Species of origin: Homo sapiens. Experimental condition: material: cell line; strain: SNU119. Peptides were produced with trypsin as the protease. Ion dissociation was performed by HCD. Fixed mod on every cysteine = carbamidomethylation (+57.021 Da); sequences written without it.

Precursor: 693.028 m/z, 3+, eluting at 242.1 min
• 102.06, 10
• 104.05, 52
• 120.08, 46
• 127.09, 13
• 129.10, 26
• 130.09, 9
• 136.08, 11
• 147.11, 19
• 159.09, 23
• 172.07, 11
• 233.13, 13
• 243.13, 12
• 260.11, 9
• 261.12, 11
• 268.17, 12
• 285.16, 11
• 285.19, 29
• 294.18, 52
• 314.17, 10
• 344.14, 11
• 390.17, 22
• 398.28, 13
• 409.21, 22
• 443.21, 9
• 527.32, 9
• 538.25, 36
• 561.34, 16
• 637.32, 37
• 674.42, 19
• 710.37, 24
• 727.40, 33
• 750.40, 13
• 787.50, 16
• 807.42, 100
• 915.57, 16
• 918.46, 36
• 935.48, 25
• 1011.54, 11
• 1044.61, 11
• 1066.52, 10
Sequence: (carb)-LKLEAELGNMQGLVEDFK
Chance of being right: 99%
Chemical formula: C91H149N23O30S
Share of listed intensity explained: 80%
Bonds covered: 13 of 17
Protein's organism: Homo sapiens
Observed mass: 2076.062 Da
Fragment matches:
102.06: imm. E
104.05: imm. M
120.08: imm. F
129.10: a1
130.09: y1-NH3
147.11: y1
172.07: internal-GN
243.13: internal-LE
260.11: internal-MQ
268.17: b2-NH3
285.16: internal-LGN
285.19: b2
294.18: y2
314.17: internal-LEA
344.14: internal-VED
398.28: b3
409.21: y3
443.21: internal-LEAE
527.32: b4
538.25: y4
637.32: y5
710.37: b6-NH3
727.40: b6
750.40: y6
807.42: y7
918.46: y8-NH3
935.48: y8
1011.54: b9
1066.52: y9